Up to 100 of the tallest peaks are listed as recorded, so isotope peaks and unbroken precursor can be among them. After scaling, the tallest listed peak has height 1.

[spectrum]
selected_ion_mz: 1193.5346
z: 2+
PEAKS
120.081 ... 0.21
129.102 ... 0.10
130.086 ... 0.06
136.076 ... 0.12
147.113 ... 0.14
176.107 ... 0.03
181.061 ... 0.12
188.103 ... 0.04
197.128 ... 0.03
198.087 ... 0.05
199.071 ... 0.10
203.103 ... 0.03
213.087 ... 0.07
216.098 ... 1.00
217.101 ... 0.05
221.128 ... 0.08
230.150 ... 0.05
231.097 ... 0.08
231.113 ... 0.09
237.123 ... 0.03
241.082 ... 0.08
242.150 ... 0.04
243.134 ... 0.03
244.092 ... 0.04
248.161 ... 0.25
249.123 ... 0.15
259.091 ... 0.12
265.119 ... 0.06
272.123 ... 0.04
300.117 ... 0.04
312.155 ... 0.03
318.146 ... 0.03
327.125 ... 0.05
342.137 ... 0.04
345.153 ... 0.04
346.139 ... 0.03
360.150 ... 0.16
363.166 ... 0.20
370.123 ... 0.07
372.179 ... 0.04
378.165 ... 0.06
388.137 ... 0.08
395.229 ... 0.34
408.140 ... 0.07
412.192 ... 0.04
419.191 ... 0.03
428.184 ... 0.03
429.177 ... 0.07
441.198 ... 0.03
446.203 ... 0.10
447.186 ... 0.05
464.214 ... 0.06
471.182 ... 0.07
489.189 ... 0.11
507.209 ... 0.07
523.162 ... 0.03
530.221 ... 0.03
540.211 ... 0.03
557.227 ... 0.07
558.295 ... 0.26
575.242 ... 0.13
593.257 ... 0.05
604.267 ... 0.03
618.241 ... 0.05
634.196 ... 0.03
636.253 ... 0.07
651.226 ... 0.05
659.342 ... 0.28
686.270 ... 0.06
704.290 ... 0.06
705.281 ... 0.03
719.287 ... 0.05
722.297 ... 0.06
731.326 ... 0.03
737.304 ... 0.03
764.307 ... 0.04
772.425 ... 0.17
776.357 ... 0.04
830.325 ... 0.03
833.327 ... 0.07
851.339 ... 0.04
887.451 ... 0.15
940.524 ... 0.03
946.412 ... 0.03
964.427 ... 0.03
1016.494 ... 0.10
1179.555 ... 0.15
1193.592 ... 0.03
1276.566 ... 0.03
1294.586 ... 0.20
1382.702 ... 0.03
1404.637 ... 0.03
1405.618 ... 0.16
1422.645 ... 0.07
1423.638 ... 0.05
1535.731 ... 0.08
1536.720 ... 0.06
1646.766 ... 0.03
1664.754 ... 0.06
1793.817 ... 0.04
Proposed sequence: SQFTEEELQDYEDLTYFTK
Confidence: very high
Runners-up: none
Modified residues: none; Chemical formula: C107H152N22O40; Precursor error: +0.4 ppm; Explained intensity: 78%; Order taken from the database: S1-Q2
Annotation: b2+ 216.098; y3+ 395.229; y5+ 659.342; y4+ 558.295; y2+ 248.161; immonium F 120.081; y10+ 1294.586; b3+ 363.166; y6+ 772.425; y11-NH3+ 1405.618; y9+ 1179.555; y7+ 887.451; internal FT 249.123; y1+ 147.113; b5-H2O+ 575.242; immonium Y 136.076; internal EE 259.091; b4-H2O+ 446.203; y1-H2O+ 129.102; b2-NH3+ 199.071; y8+ 1016.494; internal FT-H2O 231.113; y12+ 1535.731; internal EE-H2O 241.082; internal FT-CO 221.128; internal TE 231.097; internal EEE 388.137; y11+ 1422.645; internal DYE 408.140; b7-H2O+ 833.327; internal TE-H2O 213.087; internal EEE-H2O 370.123; internal FTEE 507.209; y1-NH3+ 130.086; b6-H2O+ 704.290; b4+ 464.214; internal TY 265.119; internal FTE 378.165; b6+ 722.297; b4-NH3+ 447.186; b2+ M+1 217.101; y2-H2O+ 230.150; y11+ M+1 1423.638; b5+ 593.257; b2-H2O+ 198.087; y14+ 1793.817; b7+ 851.339; internal EEL 372.179; a2+ 188.103; internal QD 244.092; internal LQ 242.150; b3-H2O+ 345.153; b3-NH3+ 346.139; b8-H2O+ 946.412; internal TE-CO 203.103; y10-H2O+ 1276.566; y11-H2O+ 1404.637; b8+ 964.427; y13-H2O+ 1646.766; internal TY-CO 237.123; internal EL 243.134

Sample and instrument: The study covers Spodoptera frugiperda and Trichoplusia ni. Recorded for this sample: strain: Sf21; material: cells; extract: tryptic peptides, high pH reversed-phase prefractionated; method: MaxQuant Andromeda peak list, HCD FTMS. Cleaved with trypsin. Fragment m/z values are singly charged equivalents where a charge could be assigned, and as recorded otherwise.